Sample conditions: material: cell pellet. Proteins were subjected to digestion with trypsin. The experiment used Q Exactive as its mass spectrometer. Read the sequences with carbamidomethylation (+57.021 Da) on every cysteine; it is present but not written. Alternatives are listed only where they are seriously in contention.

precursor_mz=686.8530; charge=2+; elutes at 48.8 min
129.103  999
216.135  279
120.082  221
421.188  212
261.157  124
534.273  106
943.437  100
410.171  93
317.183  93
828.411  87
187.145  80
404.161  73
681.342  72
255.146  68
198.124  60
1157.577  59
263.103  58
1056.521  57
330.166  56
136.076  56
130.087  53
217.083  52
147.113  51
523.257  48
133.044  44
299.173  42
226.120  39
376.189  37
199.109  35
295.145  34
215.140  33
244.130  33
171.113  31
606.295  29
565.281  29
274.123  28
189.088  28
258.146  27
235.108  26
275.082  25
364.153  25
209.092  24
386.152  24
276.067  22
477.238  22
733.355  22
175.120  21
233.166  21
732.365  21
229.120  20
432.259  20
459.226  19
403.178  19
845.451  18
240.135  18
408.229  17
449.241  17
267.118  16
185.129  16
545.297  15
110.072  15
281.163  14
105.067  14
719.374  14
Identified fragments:
- y1, 147.113
- y2, 261.157
- y3, 421.188
- y4, 534.273
- y5, 681.342
- y6, 828.411
- y7, 943.437
- y8, 1056.521
- y9, 1157.577
- b2, 216.135
- b3, 317.183
- b5, 545.297
- y1-H2O, 129.103
- y1-NH3, 130.087
- y2-NH3, 244.130
- y3-H2O, 403.178
- y3-NH3, 404.161
- b2-H2O, 198.124
- b2-NH3, 199.109
- b3-H2O, 299.173
- int(TI-CO), 187.145
- int(TI), 215.140
- int(ID), 229.120
- int(DF-CO), 235.108
- int(DF), 263.103
- int(LC), 274.123
- int(CN), 275.082
- int(FF), 295.145
- int(TID), 330.166
- int(IDF), 376.189
- int(FFL), 408.229
- int(DFF), 410.171
- int(TIDF), 477.238
- int(IDFF), 523.257
- immonium F, 120.082
- immonium C(cam), 133.044
Peptide call: SKTIDFFLCNK
Reliability: almost certain
Molecular formula: C62H97N15O18S
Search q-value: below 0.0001
Protein match: Desulfoferrodoxin (dfx, A0A0B7GX85)
Residues: 2-12
Observed mass: 1371.691 Da